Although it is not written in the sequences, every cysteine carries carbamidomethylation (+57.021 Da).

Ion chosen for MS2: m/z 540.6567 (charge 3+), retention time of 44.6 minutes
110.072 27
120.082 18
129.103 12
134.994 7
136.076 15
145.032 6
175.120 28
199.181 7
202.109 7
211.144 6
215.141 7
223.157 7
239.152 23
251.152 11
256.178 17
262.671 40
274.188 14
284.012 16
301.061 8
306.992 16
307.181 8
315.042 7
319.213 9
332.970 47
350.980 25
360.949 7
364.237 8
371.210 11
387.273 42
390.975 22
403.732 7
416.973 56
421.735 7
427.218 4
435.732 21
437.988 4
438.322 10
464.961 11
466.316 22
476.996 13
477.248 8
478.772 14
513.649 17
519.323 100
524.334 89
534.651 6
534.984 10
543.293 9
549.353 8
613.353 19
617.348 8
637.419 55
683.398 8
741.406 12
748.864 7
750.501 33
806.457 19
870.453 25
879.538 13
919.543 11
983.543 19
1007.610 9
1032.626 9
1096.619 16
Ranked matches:
1) VRPIM[+15.9949]QELLHIVR - 0.99
Mods: oxidation on M5
Formula: C72H126N22O18S
Backbone bonds with an ion: 10 of 12
Fragment ions: {"prec-CH4SO+++": 519.323, "y4+": 524.334, "y5+": 637.419, "y3+": 387.273, "y4++": 262.671, "y6+": 750.501, "y1+": 175.120, "imm H": 110.072, "b7+": 870.453, "b2-NH3+": 239.152, "b4+": 466.316, "b7++": 435.732, "b5+": 613.353, "b8+": 983.543, "b7-CH4SO+": 806.457, "b2-NH3++": 120.082, "b2+": 256.178, "b9+": 1096.619, "y2+": 274.188, "y7+": 879.538, "b6+": 741.406, "internal LH": 251.152, "b6++": 371.210, "b8-CH4SO+": 919.543, "a4+": 438.322, "prec-NH3+++": 534.984, "y8+": 1007.610, "b9-CH4SO+": 1032.626, "y5++": 319.213, "internal LLH": 364.237, "b5-CH4SO+": 549.353, "b10++": 617.348, "b5++": 307.181, "internal LH-CO": 223.157, "prec-H2O+++": 534.651, "internal PI": 211.144, "b7-NH3++": 427.218}

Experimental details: This one is from Homo sapiens. Fragmentation used: HCD.